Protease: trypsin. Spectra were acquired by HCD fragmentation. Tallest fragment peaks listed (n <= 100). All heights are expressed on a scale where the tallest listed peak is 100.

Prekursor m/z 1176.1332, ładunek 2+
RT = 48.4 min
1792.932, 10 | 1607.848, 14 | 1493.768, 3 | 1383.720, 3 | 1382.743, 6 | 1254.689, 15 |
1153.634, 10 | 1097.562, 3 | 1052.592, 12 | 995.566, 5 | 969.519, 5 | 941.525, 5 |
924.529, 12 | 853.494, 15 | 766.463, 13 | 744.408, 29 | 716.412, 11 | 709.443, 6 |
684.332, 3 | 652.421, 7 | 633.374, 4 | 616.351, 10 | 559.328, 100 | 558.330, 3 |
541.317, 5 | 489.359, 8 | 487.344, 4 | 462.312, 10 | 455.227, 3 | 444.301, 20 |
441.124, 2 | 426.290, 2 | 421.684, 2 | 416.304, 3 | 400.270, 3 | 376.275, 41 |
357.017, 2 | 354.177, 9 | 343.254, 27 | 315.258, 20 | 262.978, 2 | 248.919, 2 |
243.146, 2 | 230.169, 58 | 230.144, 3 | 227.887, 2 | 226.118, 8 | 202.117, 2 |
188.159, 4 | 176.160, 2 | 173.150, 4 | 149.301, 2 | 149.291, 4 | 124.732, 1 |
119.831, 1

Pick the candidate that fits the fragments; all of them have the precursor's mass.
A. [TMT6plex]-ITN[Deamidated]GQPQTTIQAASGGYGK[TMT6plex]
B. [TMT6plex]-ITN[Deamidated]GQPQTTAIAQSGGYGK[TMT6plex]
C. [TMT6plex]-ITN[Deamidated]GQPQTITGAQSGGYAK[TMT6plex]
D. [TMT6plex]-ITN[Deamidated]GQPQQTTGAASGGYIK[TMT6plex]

Pick D, [TMT6plex]-ITN[Deamidated]GQPQQTTGAASGGYIK[TMT6plex]. The b and y ion matches total 10 for A, 10 for B, 10 for C and 20 for D.

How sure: near certain
Fragment matches: 559.328 = b(3) | 230.169 = intact tag | 376.275 = y(1) | 744.408 = b(5) | 343.254 = b(1) | 315.258 = a(1) | 444.301 = b(2) | 853.494 = y(6) | 1254.689 = y(11) | 1607.848 = y(14) | 766.463 = y(5) | 924.529 = y(7) | 1052.592 = y(9) | 716.412 = a(5) | 1792.932 = y(16) | 616.351 = b(4) | 1153.634 = y(10) | 354.177 = internal QPQ | 489.359 = y(2) | 226.118 = internal QP | 652.421 = y(3) | 709.443 = y(4) | 1382.743 = y(12) | 969.519 = b(7) | 941.525 = a(7) | 541.317 = b(3)-H2O | 995.566 = y(8) | 455.227 = internal PQQT | 1493.768 = y(13)-NH3 | 416.304 = a(2) | 426.290 = b(2)-H2O